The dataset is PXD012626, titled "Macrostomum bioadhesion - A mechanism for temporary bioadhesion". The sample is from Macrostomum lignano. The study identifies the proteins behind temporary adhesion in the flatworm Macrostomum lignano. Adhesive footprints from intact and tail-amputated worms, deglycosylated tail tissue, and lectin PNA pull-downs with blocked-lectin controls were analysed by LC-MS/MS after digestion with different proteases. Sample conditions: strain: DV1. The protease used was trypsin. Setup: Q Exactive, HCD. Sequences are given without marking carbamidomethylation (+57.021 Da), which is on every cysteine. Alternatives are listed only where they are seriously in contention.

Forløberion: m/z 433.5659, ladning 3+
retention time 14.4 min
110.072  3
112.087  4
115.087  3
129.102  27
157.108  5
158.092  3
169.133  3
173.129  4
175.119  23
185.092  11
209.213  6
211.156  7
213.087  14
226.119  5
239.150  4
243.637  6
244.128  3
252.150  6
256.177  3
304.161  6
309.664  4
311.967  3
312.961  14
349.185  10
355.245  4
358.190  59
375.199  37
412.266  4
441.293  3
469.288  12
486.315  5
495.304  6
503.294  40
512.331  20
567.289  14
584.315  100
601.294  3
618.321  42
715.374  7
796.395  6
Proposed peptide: RVVGGDPDKAER (firm)
Formula: C53H91N19O19
Calculated monoisotopic mass: 1297.6739 Da
Error: +1.5 ppm
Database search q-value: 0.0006
Measured neutral mass: 1297.676 Da
Explained peaks: imm R-NH3 (112.087); y(1)-H2O+ (157.108); y(1)-NH3+ (158.092); y(1)+ (175.119); DP-CO internal (185.092); DP internal (213.087); b(2)-NH3+ (239.150); y(4)-NH3++ (243.637); DK internal (244.128); y(4)++ (252.150); b(2)+ (256.177); y(2)+ (304.161); y(5)++ (309.664); y(6)-H2O++ (349.185); b(3)+ (355.245); y(6)++ (358.190); y(3)+ (375.199); b(4)+ (412.266); a(5)+ (441.293); b(5)+ (469.288); y(4)+ (503.294); b(6)-NH3+ (567.289); b(6)+ (584.315); y(5)-NH3+ (601.294); y(5)+ (618.321); y(6)+ (715.374); b(8)+ (796.395)